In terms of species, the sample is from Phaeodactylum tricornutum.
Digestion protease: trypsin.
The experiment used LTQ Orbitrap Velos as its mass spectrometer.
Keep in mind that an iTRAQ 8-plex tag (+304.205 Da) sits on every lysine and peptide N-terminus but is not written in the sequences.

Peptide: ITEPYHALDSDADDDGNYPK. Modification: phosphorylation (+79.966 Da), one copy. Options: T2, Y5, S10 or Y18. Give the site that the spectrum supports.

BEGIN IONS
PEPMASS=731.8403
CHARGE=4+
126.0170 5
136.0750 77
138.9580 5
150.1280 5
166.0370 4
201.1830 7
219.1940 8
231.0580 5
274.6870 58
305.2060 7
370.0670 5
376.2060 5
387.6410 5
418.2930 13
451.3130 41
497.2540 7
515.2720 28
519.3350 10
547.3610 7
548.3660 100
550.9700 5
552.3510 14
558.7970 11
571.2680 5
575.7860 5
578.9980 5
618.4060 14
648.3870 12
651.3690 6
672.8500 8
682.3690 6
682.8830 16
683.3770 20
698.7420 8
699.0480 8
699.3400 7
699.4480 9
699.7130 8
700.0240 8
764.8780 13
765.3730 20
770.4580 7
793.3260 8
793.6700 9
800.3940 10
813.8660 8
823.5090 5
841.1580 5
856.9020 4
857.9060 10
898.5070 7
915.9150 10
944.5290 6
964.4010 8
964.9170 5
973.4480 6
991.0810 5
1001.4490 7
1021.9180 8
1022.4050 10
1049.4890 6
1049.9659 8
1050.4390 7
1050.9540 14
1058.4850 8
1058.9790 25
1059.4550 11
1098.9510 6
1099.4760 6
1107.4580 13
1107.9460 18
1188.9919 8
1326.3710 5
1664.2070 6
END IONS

The ion evidence from b7^2 at 558.7970 and b9^2 at 672.8500 matches a modified S10 and not a modification on Y5. The ions b2 at 519.3350, b7^2 at 558.7970 and b3 at 648.3870 fit S10 and not T2. Ion evidence (b11^2 at 813.8660, b15^2 at 1021.9180 and b17^2 at 1107.4580) fits S10, not Y18. The modified residue is S10: ITEPYHALDS(ph)DADDDGNYPK.

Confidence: 99%
Marked peaks:
- Y immonium, 136.0750
- internal-DD, 231.0580
- y2^2, 274.6870
- b1, 418.2930
- y1, 451.3130
- b2, 519.3350
- y2, 548.3660
- b7^2, 558.7970
- b3, 648.3870
- b9^2, 672.8500
- b11-98^2, 764.8780
- b11-98^2 isotope, 765.3730
- b12-98^2, 800.3940
- b11^2, 813.8660
- b13-98^2, 857.9060
- b14^2, 964.4010
- b16-98^2, 1001.4490
- b15^2, 1021.9180
- b16^2, 1050.4390
- b17-98^2, 1058.4850
- b17-17^2, 1098.9510
- b17^2, 1107.4580
- b18^2, 1188.9919